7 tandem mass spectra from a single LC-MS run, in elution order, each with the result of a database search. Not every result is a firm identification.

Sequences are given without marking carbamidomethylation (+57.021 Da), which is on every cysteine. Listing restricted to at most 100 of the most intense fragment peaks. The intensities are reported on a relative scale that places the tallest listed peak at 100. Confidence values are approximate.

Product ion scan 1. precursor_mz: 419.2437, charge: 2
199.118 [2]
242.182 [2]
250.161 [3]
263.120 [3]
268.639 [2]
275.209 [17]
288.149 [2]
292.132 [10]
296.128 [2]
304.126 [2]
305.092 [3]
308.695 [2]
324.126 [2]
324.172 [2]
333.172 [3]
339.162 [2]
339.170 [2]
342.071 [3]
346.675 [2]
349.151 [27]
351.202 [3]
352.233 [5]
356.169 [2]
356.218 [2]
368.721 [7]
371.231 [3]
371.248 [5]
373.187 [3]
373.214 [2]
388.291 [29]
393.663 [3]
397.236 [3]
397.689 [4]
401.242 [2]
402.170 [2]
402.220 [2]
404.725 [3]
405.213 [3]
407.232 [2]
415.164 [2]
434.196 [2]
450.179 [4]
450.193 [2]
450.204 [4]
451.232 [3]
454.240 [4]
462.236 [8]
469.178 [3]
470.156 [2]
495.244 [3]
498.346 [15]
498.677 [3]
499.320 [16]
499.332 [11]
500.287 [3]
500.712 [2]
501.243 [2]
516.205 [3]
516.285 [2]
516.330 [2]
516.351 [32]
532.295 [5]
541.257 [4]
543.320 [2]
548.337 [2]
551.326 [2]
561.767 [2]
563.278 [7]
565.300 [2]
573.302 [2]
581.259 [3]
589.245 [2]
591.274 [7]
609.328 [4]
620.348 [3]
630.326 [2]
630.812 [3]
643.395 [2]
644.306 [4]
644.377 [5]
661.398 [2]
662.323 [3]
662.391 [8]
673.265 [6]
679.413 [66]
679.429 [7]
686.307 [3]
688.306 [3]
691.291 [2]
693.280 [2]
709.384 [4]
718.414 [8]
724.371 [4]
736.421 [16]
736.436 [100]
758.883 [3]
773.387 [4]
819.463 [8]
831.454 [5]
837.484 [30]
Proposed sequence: TGYQLKK [medium]
Labelled peaks:
ion	m/z
y2	275.209
b3-H2O	304.126
int(GYQ)	349.151
y6++	368.721
y3	388.291
int(YQL)	405.213
b4	450.193
int(GYQL)	462.236
y4-NH3	499.320
y4	516.351
b5	563.278
y5-NH3	662.391
y5	679.413
y6	736.436
precursor	837.484

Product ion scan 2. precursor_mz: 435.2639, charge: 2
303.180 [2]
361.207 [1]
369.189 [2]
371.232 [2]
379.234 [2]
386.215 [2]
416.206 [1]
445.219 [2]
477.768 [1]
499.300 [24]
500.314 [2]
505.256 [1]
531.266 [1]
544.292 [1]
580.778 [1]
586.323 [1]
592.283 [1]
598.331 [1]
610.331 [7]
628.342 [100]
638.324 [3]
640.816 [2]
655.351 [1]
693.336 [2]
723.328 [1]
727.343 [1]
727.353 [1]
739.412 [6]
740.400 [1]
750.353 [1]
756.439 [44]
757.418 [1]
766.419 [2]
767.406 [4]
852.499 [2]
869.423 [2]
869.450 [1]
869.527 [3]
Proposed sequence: IKEINPR [fairly high]
Explained intensity: 82%
Bond coverage: 4 of 6
Order not fixed by the main ion series: N5-R7
Labelled peaks:
ion	m/z
y3-NH3	369.189
b3	371.232
y3	386.215
y4	499.300
y5-H2O	610.331
y5	628.342
y6-NH3	739.412
y6	756.439
precursor	869.527

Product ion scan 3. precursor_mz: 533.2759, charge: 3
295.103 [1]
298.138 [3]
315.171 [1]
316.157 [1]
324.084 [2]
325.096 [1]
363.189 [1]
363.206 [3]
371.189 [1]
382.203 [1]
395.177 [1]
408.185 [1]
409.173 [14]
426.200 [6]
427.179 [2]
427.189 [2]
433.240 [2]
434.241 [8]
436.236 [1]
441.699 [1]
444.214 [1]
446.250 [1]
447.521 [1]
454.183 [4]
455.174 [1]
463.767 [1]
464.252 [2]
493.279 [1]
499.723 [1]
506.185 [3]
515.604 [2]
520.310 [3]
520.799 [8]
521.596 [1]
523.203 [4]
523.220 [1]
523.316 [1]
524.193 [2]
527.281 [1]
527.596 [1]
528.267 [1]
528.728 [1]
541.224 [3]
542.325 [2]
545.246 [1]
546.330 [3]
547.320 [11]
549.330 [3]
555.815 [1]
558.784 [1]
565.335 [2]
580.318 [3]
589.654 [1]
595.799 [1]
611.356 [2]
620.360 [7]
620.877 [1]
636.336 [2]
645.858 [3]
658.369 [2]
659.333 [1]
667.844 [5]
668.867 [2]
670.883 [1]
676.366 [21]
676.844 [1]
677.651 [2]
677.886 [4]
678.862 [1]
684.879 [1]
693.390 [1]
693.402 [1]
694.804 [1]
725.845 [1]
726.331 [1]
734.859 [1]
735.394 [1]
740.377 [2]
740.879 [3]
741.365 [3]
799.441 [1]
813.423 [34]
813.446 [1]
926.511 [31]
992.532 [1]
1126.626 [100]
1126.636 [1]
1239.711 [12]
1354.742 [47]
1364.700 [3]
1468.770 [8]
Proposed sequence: no confident match

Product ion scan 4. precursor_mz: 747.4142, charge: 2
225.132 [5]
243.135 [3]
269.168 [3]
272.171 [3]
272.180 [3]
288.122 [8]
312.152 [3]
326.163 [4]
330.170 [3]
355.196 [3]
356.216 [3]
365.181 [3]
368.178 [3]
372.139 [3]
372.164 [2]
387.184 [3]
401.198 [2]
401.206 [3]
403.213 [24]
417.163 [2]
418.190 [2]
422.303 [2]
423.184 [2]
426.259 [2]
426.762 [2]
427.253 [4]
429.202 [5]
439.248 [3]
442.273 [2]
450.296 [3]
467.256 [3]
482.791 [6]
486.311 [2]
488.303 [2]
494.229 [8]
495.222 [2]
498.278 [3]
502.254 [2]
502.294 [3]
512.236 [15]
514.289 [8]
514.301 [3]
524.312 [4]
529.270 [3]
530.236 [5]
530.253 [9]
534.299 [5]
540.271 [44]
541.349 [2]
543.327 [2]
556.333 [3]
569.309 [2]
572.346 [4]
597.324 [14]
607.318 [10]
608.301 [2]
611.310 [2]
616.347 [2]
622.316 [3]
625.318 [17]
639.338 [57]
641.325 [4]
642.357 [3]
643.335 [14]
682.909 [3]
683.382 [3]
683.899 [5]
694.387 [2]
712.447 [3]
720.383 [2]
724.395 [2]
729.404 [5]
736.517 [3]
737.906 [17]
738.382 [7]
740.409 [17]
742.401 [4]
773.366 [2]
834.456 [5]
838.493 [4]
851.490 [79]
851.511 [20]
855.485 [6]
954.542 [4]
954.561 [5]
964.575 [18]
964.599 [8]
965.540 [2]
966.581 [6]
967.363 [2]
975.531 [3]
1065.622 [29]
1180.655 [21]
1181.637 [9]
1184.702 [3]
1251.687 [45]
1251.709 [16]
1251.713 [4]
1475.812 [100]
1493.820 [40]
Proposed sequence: no confident match

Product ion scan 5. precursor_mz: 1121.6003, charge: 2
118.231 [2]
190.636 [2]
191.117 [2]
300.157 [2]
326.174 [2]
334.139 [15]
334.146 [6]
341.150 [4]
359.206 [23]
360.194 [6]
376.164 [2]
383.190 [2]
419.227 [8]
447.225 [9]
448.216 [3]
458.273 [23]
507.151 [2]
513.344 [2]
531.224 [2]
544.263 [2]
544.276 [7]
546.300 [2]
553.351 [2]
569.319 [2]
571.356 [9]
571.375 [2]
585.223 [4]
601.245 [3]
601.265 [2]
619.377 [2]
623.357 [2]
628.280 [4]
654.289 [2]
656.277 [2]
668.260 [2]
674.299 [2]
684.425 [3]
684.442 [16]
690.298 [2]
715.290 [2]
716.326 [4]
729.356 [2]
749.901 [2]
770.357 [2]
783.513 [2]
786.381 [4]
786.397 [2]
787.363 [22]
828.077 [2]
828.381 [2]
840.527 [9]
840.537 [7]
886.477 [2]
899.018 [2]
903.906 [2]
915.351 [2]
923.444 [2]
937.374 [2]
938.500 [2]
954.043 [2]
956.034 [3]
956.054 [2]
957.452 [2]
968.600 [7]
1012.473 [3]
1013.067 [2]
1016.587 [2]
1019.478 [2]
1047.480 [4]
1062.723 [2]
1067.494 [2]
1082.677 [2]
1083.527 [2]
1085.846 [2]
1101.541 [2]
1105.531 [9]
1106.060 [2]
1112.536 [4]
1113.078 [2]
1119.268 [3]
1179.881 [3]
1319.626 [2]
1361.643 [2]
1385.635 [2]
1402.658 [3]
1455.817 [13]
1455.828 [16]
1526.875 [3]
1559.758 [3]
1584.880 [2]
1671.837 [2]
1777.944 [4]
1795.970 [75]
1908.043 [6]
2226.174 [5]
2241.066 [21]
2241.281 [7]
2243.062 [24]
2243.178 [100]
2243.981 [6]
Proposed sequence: no reliable match
Some peaks fit a peptide that may have been co-isolated: AFDLPNGAPYNLQGVIIVPSR [z=2] - b3 334.139, y3 359.206, b4 447.225, y4 458.273, b5 544.276, y5 571.356, y6 684.442, y7 783.513, b8 786.381, y8 840.527, y13 1455.828, y14 1526.875

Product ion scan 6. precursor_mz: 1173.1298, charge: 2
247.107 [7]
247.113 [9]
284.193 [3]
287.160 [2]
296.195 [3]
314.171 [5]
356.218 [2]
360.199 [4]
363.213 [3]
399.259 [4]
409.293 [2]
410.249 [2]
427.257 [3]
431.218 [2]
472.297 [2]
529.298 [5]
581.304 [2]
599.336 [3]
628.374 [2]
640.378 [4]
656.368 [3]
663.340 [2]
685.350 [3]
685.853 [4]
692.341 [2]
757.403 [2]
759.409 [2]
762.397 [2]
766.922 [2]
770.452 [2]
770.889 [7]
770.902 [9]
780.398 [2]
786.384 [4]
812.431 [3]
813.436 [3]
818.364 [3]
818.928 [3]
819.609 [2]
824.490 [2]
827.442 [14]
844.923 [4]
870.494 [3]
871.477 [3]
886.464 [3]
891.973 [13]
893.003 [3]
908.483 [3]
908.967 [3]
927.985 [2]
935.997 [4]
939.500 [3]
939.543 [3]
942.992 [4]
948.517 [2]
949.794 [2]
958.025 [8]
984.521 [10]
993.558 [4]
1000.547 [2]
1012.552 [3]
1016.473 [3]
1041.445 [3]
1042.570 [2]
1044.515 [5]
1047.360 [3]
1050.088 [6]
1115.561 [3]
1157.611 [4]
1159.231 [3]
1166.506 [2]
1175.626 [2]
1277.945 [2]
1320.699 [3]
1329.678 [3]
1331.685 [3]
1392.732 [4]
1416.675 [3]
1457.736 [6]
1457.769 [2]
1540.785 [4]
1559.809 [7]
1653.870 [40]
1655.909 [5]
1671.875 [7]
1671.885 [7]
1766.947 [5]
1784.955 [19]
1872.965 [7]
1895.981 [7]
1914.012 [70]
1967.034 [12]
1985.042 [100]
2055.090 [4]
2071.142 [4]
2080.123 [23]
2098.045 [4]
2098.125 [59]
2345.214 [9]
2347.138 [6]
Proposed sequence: unidentified

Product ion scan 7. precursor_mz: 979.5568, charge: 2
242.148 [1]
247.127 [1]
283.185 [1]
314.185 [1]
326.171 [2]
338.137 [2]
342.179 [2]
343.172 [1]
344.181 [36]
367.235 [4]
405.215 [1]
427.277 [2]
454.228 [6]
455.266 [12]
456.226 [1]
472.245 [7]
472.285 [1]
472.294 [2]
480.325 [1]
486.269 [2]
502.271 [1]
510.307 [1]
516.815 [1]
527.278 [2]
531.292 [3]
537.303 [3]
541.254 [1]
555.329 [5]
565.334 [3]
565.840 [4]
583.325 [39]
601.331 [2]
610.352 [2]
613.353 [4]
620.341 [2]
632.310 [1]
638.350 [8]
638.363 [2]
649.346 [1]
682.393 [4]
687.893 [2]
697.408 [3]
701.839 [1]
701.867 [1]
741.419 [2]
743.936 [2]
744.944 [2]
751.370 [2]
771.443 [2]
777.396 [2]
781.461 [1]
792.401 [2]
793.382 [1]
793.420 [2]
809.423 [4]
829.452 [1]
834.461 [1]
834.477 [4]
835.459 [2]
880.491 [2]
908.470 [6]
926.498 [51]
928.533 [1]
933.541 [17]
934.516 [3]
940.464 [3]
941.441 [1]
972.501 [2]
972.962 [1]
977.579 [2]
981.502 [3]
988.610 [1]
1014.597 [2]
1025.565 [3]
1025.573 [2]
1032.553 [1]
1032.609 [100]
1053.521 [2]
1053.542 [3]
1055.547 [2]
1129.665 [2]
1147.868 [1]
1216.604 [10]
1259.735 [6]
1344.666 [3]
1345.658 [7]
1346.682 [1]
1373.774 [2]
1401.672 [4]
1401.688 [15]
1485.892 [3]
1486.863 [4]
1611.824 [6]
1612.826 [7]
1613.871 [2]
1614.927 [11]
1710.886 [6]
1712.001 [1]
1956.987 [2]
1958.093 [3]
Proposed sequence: no confident match

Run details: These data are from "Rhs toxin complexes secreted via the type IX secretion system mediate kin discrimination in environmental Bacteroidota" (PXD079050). Taxonomy: Chryseobacterium nematophagum. Experimental condition: material: culture supernatant (secreted proteins); time: overnight culture; extract: TCA precipitation. The peptides come from proteins digested with trypsin. Acquisition instrument: timsTOF HT.